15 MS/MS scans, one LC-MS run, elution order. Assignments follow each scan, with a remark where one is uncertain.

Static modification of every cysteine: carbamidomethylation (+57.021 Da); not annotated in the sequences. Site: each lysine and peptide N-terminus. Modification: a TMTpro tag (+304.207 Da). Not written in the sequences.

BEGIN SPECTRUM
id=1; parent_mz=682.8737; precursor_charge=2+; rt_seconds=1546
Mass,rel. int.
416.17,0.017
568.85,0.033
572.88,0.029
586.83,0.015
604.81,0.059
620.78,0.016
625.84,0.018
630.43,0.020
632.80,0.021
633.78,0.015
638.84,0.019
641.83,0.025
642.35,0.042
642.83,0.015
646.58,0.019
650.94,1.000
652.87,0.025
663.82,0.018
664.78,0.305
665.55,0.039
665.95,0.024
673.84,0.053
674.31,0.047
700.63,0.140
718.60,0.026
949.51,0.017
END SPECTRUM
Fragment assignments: y7 (700.63); b5-H2O (718.60)
Interpretation: AM(+15.99)AAAGRPGSR
Assignment confidence: 60%
Competing matches: something else, 40%

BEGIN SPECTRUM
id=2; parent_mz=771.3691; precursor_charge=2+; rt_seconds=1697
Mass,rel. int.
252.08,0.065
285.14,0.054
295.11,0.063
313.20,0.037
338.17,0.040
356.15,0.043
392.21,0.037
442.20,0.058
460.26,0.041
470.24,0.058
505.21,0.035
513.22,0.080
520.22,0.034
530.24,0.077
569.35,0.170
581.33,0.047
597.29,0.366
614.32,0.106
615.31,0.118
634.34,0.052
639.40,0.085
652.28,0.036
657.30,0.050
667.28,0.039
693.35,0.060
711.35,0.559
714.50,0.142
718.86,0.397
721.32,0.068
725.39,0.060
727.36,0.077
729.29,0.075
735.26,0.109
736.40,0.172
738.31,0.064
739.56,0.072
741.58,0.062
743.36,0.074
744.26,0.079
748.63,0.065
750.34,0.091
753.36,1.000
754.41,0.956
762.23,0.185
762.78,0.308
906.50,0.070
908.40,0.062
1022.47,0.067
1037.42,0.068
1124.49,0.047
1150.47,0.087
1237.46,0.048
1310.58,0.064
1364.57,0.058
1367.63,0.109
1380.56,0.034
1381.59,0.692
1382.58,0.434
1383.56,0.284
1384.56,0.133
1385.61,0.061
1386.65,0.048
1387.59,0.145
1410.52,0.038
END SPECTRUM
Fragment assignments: b1 (392.21); y5 (505.21); b2 (520.22); b3 (634.34); a4 (693.35); b4 (721.32); y7 (750.34); parent-H2O++ (762.78); b6 (906.50); y9 (908.40); y10 (1022.47); b7 (1037.42); b8 (1124.49); y11 (1150.47); b11 (1367.63)
Interpretation: SQNSANMSGGER
Assignment confidence: 90%
Competing matches: nothing close
Theoretical neutral mass: 1540.7225 Da; Error: +0.8 ppm; Order taken from the database: G9-E11

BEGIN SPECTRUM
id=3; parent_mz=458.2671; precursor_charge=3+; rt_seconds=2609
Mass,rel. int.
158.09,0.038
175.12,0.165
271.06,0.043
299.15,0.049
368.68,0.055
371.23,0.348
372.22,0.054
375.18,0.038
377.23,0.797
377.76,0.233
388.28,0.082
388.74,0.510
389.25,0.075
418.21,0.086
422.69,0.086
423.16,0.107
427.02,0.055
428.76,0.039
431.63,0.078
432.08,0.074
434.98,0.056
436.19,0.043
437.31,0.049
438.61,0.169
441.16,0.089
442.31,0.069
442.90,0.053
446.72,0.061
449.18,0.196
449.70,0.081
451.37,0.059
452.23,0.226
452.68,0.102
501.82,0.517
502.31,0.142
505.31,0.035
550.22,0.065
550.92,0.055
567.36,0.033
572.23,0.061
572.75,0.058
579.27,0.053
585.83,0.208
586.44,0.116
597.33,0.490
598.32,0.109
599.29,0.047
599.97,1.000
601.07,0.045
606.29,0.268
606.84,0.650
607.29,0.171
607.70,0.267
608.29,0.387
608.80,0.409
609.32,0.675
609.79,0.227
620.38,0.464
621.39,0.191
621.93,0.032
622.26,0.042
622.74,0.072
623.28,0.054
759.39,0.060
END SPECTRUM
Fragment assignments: y1-NH3 (158.09); y1 (175.12); y5++ (299.15); y3 (371.23); y3 iso1 (372.22); y6++ (377.23); b4++ (388.74); b1 (418.21); b5++ (437.31); parent-H2O+++ (452.23); b6++ (501.82); b2 (505.31); y5 (597.33); y5 iso1 (598.32); b8++ (599.97); b3 (620.38); b3 iso1 (621.39)
Interpretation: LSDRPEPVR
Assignment confidence: 99%
Competing matches: nothing close
Theoretical neutral mass: 1371.7795 Da; Error: -0.0 ppm; Order taken from the database: P7-V8

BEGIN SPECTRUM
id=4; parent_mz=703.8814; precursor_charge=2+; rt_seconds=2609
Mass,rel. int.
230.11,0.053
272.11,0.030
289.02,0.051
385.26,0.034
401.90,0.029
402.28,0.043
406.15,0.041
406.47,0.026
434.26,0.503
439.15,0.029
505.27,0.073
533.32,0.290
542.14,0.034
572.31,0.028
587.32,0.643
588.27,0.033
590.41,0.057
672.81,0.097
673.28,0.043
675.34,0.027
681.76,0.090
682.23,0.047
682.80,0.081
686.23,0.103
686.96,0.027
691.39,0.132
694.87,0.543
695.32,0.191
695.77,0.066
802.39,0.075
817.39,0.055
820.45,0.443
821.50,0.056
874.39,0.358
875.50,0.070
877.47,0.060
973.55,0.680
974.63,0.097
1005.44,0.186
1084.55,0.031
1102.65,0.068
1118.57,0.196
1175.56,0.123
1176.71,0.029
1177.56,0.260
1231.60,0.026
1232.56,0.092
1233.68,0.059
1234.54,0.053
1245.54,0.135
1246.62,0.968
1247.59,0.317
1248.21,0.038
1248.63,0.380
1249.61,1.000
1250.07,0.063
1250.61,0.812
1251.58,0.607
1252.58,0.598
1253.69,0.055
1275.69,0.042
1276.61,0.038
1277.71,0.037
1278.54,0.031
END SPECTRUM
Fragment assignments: y3-NH3 (272.11); y3 (289.02); y4-NH3 (385.26); y4 (402.28); b1 (434.26); a2 (505.27); b2 (533.32); b3-H2O (572.31); y6 (587.32); y6 iso1 (588.27); b3 (590.41); b4 (691.39); parent-H2O++ (694.87); b5-H2O (802.39); y8 (817.39); b5 (820.45); b5 iso1 (821.50); y9 (874.39); y9 iso1 (875.50); b6 (877.47); y10 (973.55); y10 iso1 (974.63); b7 (1005.44); b8 (1118.57); b9 (1175.56); b9 iso1 (1176.71); b10 (1232.56); b10 iso1 (1233.68)
Interpretation: EVGTEGQLGGR
Assignment confidence: 99%
Competing matches: nothing close
Theoretical neutral mass: 1405.7486 Da; Error: -0.2 ppm; Order taken from the database: none

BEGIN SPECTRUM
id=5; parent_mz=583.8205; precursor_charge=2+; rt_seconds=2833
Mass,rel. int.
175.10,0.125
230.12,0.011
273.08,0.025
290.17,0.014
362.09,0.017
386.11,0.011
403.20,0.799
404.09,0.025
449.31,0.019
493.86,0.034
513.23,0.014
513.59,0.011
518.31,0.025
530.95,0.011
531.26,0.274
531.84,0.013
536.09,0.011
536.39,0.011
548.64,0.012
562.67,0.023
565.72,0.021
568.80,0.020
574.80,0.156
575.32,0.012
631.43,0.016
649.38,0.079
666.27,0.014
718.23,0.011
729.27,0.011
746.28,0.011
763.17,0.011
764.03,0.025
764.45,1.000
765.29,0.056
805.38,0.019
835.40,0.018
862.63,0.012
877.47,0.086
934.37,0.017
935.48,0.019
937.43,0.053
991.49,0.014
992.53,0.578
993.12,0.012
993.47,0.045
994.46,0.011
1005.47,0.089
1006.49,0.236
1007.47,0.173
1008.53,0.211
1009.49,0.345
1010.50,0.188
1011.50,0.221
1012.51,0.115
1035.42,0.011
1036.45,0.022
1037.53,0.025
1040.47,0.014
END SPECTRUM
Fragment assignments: y1 (175.10); y2-NH3 (273.08); y3 (403.20); y3 iso1 (404.09); parent-H2O++ (574.80); b4 (649.38); b5 (764.45); b5 iso1 (765.29); b6 (877.47); b7 (992.53)
Interpretation: GSSIDLDR
Assignment confidence: 99%
Competing matches: nothing close
Theoretical neutral mass: 1165.6264 Da; Error: +0.1 ppm; Order taken from the database: G1-I4

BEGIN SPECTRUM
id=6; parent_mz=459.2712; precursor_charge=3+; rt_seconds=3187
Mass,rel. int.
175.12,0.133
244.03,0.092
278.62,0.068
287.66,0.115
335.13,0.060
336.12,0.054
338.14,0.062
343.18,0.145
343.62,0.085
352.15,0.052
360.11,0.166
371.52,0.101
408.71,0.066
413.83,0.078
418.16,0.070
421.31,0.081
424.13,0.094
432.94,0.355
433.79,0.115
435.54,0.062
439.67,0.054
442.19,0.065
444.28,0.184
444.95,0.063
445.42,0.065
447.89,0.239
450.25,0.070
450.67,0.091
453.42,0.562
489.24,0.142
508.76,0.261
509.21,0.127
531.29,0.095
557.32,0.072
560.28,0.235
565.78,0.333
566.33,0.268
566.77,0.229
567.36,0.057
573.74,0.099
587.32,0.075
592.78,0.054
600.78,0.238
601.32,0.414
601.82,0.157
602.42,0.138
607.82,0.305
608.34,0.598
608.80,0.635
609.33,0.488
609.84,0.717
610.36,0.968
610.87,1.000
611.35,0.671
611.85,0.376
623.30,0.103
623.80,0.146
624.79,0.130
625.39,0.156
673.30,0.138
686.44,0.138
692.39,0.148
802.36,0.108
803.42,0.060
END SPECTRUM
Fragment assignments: y1 (175.12); b2++ (287.66); y3 (360.11); b4++ (408.71); b1 (418.16); b5++ (444.28); parent-H2O+++ (453.42); y4 (489.24); b6++ (508.76); y5 (560.28); b7++ (565.78); b8++ (601.32); y6 (673.30); b3-NH3 (686.44); y7 (802.36); y7 iso1 (803.42)
Interpretation: LRELAENAR
Assignment confidence: 99%
Competing matches: nothing close
Theoretical neutral mass: 1374.7904 Da; Error: +1.0 ppm; Order taken from the database: none

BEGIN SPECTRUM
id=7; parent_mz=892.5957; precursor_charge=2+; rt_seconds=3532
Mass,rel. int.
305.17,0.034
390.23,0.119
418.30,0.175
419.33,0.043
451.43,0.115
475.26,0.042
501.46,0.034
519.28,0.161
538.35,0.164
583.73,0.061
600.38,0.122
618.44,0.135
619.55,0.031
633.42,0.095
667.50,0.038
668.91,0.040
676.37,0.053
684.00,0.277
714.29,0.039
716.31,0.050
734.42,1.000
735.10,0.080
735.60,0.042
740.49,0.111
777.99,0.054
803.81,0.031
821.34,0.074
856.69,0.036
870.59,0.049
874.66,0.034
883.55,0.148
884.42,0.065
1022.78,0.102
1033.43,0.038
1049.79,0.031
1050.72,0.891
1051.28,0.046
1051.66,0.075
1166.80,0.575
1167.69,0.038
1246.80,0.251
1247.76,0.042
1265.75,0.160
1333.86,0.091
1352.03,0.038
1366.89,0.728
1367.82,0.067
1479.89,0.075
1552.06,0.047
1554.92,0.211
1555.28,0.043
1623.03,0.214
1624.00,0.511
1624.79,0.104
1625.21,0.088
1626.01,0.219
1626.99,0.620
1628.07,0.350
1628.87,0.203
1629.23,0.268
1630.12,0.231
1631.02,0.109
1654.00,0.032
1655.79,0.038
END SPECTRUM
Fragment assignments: a1 (390.23); b1 (418.30); b1 iso1 (419.33); y1 (451.43); b2-H2O (501.46); b2 (519.28); y2 (538.35); b3-H2O (600.38); b3 (618.44); b3 iso1 (619.55); y6++ (633.42); b7++ (667.50); y7++ (684.00); y4 (734.42); parent-H2O++ (883.55); a4 (1022.78); b4 (1050.72); y5 (1166.80); y5 iso1 (1167.69); b6 (1246.80); y6 (1265.75); b7 (1333.86); y7 (1366.89); y7 iso1 (1367.82)
Interpretation: ITVKPVSK
Assignment confidence: 99%
Competing matches: nothing close
Theoretical neutral mass: 1783.1753 Da; Error: +0.9 ppm; Order taken from the database: P5-V6

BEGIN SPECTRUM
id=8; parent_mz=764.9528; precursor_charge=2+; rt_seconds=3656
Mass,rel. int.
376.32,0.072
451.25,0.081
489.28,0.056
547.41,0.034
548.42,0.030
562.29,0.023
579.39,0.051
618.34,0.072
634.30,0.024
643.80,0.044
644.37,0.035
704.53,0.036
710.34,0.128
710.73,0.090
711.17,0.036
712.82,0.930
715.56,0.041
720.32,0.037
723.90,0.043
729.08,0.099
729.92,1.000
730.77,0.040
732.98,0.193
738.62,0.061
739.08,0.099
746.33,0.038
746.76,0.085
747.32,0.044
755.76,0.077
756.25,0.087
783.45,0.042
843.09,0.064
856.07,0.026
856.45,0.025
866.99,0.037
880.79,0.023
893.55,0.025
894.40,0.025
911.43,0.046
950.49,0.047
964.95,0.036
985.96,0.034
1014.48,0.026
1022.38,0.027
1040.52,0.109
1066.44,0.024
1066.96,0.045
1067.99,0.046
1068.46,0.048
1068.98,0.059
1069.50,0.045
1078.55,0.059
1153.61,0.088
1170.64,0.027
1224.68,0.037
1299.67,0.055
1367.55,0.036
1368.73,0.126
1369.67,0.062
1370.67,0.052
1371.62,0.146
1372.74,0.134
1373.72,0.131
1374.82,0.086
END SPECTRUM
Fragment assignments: b1 (376.32); y1 (451.25); b2 (489.28); y2-NH3 (562.29); y2 (579.39); b3 (618.34); b4 (746.33); parent-H2O++ (756.25); y4 (783.45); y5 (911.43); b6 (950.49); y6 (1040.52); b7 (1078.55); y7 (1153.61)
Interpretation: AIEQGFQK
Assignment confidence: 90%
Competing matches: nothing close
Theoretical neutral mass: 1527.8906 Da; Error: +0.3 ppm; Order taken from the database: G5-F6

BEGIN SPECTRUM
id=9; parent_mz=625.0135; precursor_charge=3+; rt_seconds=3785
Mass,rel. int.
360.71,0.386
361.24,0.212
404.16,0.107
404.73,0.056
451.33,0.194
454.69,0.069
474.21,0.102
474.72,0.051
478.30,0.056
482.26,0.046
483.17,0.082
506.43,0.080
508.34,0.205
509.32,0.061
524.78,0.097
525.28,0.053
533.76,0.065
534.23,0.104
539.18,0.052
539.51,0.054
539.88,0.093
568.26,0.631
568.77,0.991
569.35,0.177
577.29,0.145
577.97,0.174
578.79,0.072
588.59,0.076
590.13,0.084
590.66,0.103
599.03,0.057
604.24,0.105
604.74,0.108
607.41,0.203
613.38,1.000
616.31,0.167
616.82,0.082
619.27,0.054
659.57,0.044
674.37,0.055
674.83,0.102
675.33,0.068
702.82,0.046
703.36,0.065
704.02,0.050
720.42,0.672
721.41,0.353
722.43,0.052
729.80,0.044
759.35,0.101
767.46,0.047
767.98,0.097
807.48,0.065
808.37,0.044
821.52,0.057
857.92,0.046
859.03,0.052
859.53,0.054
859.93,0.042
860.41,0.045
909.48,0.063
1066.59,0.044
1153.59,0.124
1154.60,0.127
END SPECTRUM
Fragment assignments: y4++ (360.71); y5++ (404.16); y1 (451.33); b7-H2O++ or y7-H2O++ (474.21); y7++ or b7++ (483.17); y2 (508.34); y2 iso1 (509.32); b8-H2O++ (524.78); b8++ (534.23); b9-H2O++ (568.77); b9++ (577.29); b10-H2O++ (616.82); b4 (674.37); b12-H2O++ (702.82); y4 (720.42); y4 iso1 (721.41); y5 (807.48); y5 iso1 (808.37); b5 (821.52); b8 (1066.59); b9 (1153.59)
Interpretation: AGLQFSGTSPDGK
Assignment confidence: 99%
Competing matches: nothing close
Theoretical neutral mass: 1872.0238 Da; Error: -2.7 ppm; Order taken from the database: A1-Q4, S6-T8, P10-D11

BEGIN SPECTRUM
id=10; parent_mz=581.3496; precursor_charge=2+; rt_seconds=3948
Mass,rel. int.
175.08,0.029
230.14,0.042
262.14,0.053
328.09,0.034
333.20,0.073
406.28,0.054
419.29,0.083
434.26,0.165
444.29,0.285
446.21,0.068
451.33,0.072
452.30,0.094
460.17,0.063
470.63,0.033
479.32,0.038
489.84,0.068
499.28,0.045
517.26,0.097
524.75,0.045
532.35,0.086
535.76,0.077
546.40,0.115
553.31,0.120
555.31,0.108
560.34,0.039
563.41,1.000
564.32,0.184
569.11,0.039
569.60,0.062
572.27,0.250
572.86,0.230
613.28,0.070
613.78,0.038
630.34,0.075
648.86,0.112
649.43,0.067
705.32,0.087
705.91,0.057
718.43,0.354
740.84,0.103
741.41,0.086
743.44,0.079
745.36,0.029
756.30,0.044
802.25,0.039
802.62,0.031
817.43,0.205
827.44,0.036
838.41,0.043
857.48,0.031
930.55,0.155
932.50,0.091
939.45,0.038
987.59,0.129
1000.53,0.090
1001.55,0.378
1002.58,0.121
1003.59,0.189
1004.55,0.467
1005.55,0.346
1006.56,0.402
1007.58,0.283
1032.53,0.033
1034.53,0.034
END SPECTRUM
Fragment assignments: y1 (175.08); b1 (419.29); y4 (444.29); b2 (532.35); y5-H2O (555.31); y6-NH3 (613.28); y6 (630.34); b4 (718.43); y7 (743.44); b5 (817.43); b6 (930.55); b7 (987.59)
Interpretation: NLGEVLGR
Assignment confidence: 99%
Competing matches: nothing close
Theoretical neutral mass: 1160.6838 Da; Error: +0.7 ppm; Order taken from the database: G3-E4

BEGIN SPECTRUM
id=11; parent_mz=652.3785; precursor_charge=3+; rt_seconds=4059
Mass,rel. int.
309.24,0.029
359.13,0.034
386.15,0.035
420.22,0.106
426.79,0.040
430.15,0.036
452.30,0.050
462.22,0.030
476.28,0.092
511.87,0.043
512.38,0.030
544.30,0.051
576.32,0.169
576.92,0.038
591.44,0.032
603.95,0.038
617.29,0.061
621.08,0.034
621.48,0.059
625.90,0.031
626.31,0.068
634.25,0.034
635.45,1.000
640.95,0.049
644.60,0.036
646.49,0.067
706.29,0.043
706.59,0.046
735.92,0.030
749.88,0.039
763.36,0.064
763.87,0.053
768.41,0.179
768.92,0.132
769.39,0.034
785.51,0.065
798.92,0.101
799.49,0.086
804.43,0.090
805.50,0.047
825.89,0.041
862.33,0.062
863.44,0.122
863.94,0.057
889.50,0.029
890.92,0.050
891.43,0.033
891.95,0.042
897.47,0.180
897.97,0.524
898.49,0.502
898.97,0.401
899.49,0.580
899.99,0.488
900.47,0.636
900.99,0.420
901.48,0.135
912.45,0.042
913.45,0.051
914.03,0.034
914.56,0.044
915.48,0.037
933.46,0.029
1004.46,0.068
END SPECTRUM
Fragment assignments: y3 (359.13); b1 (420.22); y4 (430.15); b3++ (476.28); y5 (544.30); b5++ (576.32); y11++ (768.41); b9++ (798.92); y7 (804.43); y7 iso1 (805.50); y8 (933.46); y9 (1004.46)
Interpretation: DKVAEFINAPSR
Assignment confidence: 90%
Competing matches: nothing close
Theoretical neutral mass: 1954.1133 Da; Error: +0.2 ppm; Order taken from the database: K2-V3, F6-I7, P10-R12

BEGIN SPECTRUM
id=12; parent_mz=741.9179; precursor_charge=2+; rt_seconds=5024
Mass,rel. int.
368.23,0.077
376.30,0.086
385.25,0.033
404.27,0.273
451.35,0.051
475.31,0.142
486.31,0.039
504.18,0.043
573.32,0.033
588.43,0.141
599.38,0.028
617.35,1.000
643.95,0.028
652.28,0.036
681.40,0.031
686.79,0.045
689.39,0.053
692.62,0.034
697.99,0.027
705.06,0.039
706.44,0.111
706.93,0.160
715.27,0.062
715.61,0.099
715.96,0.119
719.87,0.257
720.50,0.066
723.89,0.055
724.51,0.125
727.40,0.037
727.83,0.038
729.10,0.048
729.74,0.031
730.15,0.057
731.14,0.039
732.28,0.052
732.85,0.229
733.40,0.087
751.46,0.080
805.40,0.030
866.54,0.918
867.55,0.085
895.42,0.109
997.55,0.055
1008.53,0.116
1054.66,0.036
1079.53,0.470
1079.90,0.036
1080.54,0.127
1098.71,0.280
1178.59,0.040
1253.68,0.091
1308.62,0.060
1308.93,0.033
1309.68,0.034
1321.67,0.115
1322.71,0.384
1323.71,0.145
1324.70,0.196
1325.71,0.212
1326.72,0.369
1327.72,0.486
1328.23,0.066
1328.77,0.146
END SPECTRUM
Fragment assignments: y3-NH3 (368.23); a1 (376.30); y3 (385.25); b1 (404.27); b2 (475.31); y4 (486.31); b3 (588.43); y5-H2O (599.38); y5 (617.35); y6-NH3 (715.27); parent-H2O++ (732.85); b4 (751.46); b5 (866.54); b5 iso1 (867.55); y7 (895.42); b6 (997.55); y8 (1008.53); y9 (1079.53); b7 (1098.71); b9 (1308.62)
Interpretation: VALYDMTPLR
Assignment confidence: 99%
Competing matches: nothing close
Theoretical neutral mass: 1481.8237 Da; Error: -1.6 ppm; Order taken from the database: P8-L9

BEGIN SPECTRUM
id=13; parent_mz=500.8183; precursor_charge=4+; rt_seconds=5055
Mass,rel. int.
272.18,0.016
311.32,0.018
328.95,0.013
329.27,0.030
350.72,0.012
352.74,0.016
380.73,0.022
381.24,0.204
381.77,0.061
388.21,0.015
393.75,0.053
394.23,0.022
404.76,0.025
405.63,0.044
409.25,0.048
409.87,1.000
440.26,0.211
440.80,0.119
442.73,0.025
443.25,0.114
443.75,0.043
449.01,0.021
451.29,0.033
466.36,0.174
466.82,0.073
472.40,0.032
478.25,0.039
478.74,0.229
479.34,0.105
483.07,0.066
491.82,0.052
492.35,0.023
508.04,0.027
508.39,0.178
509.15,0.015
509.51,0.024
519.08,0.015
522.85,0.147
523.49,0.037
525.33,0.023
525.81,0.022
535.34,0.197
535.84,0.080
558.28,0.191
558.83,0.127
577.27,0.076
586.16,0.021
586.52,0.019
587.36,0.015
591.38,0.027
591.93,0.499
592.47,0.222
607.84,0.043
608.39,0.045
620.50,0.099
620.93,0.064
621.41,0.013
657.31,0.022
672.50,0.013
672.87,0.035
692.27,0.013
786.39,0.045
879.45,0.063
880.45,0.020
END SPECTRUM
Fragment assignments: y4++ (381.24); y5++ (409.87); y6++ or y11-H2O+++ (466.36); b7++ (478.74); y7++ (522.85); b8++ (535.34); y8++ (558.83); b9++ (591.93); b10++ (620.50); b4 (657.31); b5 (786.39)
Interpretation: APLAEVALLGGKPR
Assignment confidence: 99%
Competing matches: nothing close
Theoretical neutral mass: 1999.2439 Da; Error: +0.1 ppm; Order taken from the database: A1-A4, G11-R14

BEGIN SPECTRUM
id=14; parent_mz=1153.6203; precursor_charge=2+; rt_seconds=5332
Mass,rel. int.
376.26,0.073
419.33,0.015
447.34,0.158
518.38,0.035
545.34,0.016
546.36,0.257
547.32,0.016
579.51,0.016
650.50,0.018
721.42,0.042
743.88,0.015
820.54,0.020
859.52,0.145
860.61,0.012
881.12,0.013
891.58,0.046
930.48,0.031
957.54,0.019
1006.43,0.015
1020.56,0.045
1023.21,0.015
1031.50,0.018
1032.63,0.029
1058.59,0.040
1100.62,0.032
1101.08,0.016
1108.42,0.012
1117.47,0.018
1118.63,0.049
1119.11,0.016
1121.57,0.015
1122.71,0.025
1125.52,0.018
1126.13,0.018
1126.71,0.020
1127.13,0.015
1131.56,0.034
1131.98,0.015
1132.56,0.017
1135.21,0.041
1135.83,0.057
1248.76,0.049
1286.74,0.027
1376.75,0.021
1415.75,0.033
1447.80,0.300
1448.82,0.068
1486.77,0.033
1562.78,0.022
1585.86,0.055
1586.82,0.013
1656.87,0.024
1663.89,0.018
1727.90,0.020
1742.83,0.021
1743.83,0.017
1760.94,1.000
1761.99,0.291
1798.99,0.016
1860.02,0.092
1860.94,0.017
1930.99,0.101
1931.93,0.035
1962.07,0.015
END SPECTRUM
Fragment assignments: b1 (376.26); a2 (419.33); b2 (447.34); a3 (518.38); b3 (546.36); b3 iso1 (547.32); y7 (721.42); y8 (820.54); b6 (859.52); b6 iso1 (860.61); y9 (891.58); y10 (1020.56); b8 (1058.59); y11-H2O (1131.56); y12 (1248.76); b10 (1286.74); y13 (1376.75); b11 (1415.75); y14 (1447.80); y14 iso1 (1448.82); b12 (1486.77); y15 (1562.78); b13 (1585.86); b13 iso1 (1586.82); b14 (1656.87); b15 (1727.90); y17-H2O (1742.83); y17 (1760.94); y17 iso1 (1761.99); b16 (1798.99); y18 (1860.02); y18 iso1 (1860.94); y19 (1930.99); y19 iso1 (1931.93); b17 (1962.07)
Interpretation: AAVPTDAQVEEAVAAAYAVR
Assignment confidence: 99%
Competing matches: nothing close
Theoretical neutral mass: 2305.2239 Da; Error: +0.9 ppm; Order taken from the database: P4-T5, V9-E10, A18-R20

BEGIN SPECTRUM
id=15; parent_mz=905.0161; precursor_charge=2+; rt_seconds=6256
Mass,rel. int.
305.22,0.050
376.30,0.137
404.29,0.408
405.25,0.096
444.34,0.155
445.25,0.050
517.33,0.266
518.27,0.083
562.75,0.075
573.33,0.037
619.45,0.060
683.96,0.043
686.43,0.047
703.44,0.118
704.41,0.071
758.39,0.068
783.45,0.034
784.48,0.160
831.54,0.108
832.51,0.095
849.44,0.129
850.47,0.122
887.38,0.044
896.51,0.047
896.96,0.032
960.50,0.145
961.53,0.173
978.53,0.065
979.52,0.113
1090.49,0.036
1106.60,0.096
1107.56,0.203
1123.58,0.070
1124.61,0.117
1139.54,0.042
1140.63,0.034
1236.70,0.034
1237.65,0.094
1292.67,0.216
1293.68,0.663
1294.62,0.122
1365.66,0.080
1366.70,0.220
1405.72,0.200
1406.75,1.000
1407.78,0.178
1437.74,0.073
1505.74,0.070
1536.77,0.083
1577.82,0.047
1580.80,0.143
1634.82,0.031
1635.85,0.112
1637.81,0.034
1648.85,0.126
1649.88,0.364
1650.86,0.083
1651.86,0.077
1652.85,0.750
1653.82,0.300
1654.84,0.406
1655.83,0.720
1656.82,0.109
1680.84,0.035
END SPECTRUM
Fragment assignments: a1 (376.30); b1 (404.29); b1 iso1 (405.25); y4 (444.34); y4 iso1 (445.25); b2 (517.33); b2 iso1 (518.27); y5 (573.33); y6 (686.43); b3 (703.44); b4 (831.54); y7 (849.44); b5 (960.50); y8-NH3 (961.53); y8 (978.53); y9 (1106.60); b6 (1123.58); b7 (1236.70); y10 (1292.67); b8 (1365.66); y11 (1405.72); b11 (1634.82)
Interpretation: VIWQEYLEAVVR
Assignment confidence: 99%
Competing matches: nothing close
Theoretical neutral mass: 1808.0157 Da; Error: +1.1 ppm; Order taken from the database: A9-V11

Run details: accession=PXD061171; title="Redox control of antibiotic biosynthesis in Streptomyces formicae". The material is from Streptomyces formicae. Conditions of this sample: material: whole-cell biomass; medium: SFM agar; time: 5 days growth. Digest: trypsin. Fragmentation by CID; spectra measured on Orbitrap Eclipse. Fragment masses are of low resolution, good to about 0.5 m/z.